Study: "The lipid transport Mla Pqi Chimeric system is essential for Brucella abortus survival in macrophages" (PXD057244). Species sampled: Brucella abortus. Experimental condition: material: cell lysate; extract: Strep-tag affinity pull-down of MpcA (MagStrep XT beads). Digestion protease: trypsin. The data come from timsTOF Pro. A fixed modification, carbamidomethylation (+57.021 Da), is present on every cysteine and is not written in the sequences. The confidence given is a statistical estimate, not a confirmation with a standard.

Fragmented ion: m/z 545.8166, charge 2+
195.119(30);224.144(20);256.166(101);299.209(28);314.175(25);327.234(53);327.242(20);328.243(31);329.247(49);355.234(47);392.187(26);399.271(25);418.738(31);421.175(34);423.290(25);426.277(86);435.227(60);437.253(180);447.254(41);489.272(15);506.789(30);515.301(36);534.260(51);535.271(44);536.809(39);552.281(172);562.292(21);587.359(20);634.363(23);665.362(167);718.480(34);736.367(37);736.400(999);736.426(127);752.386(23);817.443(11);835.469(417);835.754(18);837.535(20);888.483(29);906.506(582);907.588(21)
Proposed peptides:
#1 ALAVALDYVR [99%]
Modified residues: none
Molecular formula: C50H83N13O14
Theoretical neutral mass: 1089.6182 Da
Error: +0.4 ppm
Cleavages seen: 7 of 9
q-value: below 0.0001
From protein: enoyl-CoA hydratase (fadB, Q578S1)
Organism: Brucella abortus
Observed mass: 1089.619 Da
Stretches of unproven order: A1-L2, V9-R10
Fragment ions: y6 at 736.400; y8 at 906.506; y7 at 835.469; y3 at 437.253; y4 at 552.281; y5 at 665.362; b3 at 256.166; b5 at 426.277; b4 at 355.234; prec-H2O(2+) at 536.809; a4 at 327.242; b8 at 817.443